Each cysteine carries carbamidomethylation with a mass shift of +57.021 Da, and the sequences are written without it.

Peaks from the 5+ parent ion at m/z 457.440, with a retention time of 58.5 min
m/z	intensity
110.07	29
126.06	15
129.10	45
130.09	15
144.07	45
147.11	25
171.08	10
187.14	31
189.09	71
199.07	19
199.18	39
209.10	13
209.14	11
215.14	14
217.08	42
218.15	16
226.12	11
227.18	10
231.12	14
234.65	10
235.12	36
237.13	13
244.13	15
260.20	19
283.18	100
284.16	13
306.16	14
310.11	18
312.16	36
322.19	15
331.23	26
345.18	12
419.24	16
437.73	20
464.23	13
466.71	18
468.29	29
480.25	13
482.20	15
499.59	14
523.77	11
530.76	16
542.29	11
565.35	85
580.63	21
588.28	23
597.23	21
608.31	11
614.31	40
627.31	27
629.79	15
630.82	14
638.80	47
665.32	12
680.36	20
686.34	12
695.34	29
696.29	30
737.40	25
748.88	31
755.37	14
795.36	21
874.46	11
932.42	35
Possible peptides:
#1 DTLLTN(deam)KHVVDATHGDPHALK [90%]
Formula: C99H159N29O33 | Monoisotopic mass: 2282.1655 Da | Bond coverage: 14 of 20 | Protein match: Glutamyl endopeptidase (sspA, P0C1U8) | Protein positions: 112-132 | Organism: Staphylococcus aureus
Annotation:
110.07,imm(H)
129.10,y1-H2O+
130.09,y1-NH3+
147.11,y1+
187.14,internal TL-CO
189.09,a2+
199.07,b2-H2O+
199.18,internal LL-CO
209.10,internal HA
209.14,internal HV-CO
215.14,internal TL
217.08,b2+
227.18,internal LL
234.65,y4++
235.12,internal PH
237.13,internal HV
244.13,internal N(deam)K
260.20,y2+
283.18,y5++
306.16,internal PHA
310.11,internal HGD
312.16,b3-H2O+
322.19,internal HAL
331.23,y3+
345.18,internal TN(deam)K
419.24,internal PHAL
437.73,y8++
468.29,y4+
499.59,y14+++
523.77,y10++
542.29,y15+++
565.35,y5+
580.63,y16+++
614.31,y17+++
630.82,y12++
737.40,y7+
748.88,y14++
874.46,y8+

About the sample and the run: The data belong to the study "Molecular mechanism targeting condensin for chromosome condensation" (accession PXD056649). The biological source of the sample is Saccharomyces cerevisiae. Conditions of this sample: material: recombinant full-length Sgo1 with condensin holo-complex; treatment: BS3 crosslinking; extract: gel band, GluC then trypsin digest. Protease used: trypsin. Measured on Orbitrap Fusion Lumos.